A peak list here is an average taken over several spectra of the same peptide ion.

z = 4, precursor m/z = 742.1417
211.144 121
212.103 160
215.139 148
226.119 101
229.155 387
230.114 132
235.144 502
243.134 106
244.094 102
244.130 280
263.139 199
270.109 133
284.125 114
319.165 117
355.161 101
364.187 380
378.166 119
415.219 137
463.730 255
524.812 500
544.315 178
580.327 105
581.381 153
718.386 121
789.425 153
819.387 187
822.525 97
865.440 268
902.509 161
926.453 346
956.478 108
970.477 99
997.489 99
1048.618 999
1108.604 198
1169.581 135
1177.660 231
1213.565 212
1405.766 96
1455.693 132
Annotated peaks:
m/z 581.381: y5
m/z 822.525: y7
m/z 1048.618: y9
m/z 524.812: y9 2+
m/z 1177.660: y10
m/z 1405.766: y12
m/z 1108.604: y19 2+
m/z 364.187: b3
m/z 580.327: y10-H2O 2+
m/z 355.161: internal PEQ
m/z 378.166: internal YVD
m/z 718.386: internal PEQIHL
Candidate peptides:
1. SLYVDTAPMRGQIQDIEPEQIHLAIK, probability 0.90
Modified residues: none; Molecular formula: C131H213N35O41S; Monoisotopic mass: 2964.5379 Da; Organism: Escherichia coli

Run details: The sample material stems from Escherichia coli. Fragmentation was done with HCD.